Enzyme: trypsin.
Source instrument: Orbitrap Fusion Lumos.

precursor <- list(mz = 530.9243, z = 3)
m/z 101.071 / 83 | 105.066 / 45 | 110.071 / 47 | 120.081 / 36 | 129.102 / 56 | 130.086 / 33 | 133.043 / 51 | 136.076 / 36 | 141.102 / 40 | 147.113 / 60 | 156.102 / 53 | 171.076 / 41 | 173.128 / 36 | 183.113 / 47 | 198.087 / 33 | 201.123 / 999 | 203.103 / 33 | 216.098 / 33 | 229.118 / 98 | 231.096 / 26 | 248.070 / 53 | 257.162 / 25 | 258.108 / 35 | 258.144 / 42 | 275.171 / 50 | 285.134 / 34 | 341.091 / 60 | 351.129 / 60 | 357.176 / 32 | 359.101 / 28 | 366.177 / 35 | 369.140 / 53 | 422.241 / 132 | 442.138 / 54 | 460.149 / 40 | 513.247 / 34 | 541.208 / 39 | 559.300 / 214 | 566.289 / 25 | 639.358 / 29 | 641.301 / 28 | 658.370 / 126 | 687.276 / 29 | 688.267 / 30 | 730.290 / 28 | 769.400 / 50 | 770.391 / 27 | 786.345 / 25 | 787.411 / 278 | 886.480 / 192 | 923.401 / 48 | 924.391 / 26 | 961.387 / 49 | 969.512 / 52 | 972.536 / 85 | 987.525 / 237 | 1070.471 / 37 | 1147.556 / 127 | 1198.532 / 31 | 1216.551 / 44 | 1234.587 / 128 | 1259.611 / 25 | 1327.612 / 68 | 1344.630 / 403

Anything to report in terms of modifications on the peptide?
Yes. Modification list: carbamidomethylation on C5.

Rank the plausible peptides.
DIQSC(cam)TVEVHFQK
Conf.: very strong
Competing matches: none found

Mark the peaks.
- 201.12: a2
- 1344.63: y11-H2O
- 787.41: y6
- 987.53: y8
- 559.30: y4
- 886.48: y7
- 422.24: y3
- 1234.59: y10
- 1147.56: y9
- 658.37: y5
- 229.12: b2
- 101.07: immonium Q
- 147.11: y1
- 129.10: y1-H2O
- 248.07: internal SC(cam)
- 969.51: y8-H2O
- 133.04: immonium C(cam)
- 769.40: y6-H2O
- 275.17: y2
- 110.07: immonium H
- 258.14: y2-NH3
- 120.08: immonium F
- 366.18: internal EVH
- 513.25: internal EVHF
- 285.13: internal HF
- 216.10: internal QS
- 130.09: y1-NH3
- 198.09: internal QS-H2O
- 357.18: b3
- 688.27: b6-NH3
- 687.28: b6-H2O
- 770.39: y6-NH3
- 786.35: b7-H2O
- 257.16: y2-H2O